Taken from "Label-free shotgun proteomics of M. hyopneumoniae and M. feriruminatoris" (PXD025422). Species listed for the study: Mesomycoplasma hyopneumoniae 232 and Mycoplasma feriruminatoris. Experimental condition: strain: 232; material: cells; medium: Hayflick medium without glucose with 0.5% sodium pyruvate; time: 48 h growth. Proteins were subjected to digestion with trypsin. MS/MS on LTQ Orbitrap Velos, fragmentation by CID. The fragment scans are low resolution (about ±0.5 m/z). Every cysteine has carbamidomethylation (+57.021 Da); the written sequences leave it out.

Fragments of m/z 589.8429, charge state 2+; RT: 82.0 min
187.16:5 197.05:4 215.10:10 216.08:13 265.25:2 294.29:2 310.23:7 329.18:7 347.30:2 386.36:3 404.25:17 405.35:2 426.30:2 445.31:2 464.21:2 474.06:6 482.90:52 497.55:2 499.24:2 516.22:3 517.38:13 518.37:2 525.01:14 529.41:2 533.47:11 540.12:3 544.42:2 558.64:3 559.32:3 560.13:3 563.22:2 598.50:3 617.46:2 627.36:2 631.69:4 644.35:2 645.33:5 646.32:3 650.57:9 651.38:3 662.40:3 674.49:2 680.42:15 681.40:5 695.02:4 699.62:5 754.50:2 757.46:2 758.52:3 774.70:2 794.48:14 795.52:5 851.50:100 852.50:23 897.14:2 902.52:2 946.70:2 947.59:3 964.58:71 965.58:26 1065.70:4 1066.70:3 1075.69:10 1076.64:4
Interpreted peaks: 187.16: a2+, 215.10: b2+, 310.23: b3-H2O+, 329.18: y3-H2O+, 347.30: y3+, 386.36: y4-H2O+, 404.25: y4+, 405.35: y4+ isotope, 426.30: y8++, 482.90: y9++, 517.38: y5+, 518.37: y5+ isotope, 533.47: y10++, 644.35: b6-H2O+, 645.33: b6-NH3+, 680.42: y6+, 681.40: y6+ isotope, 757.46: b7-H2O+, 758.52: b7-NH3+, 794.48: y7+, 795.52: y7+ isotope, 851.50: y8+, 852.50: y8+ isotope, 902.52: b9-NH3+, 947.59: y9-NH3+, 964.58: y9+, 965.58: y9+ isotope, 1065.70: y10+, 1066.70: y10+ isotope
Rank 1: LTLGNYLGSIK (prob. 99%)
Elemental formula: C54H91N13O16 | Error: +0.5 ppm | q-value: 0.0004 | Taxon: Mesomycoplasma hyopneumoniae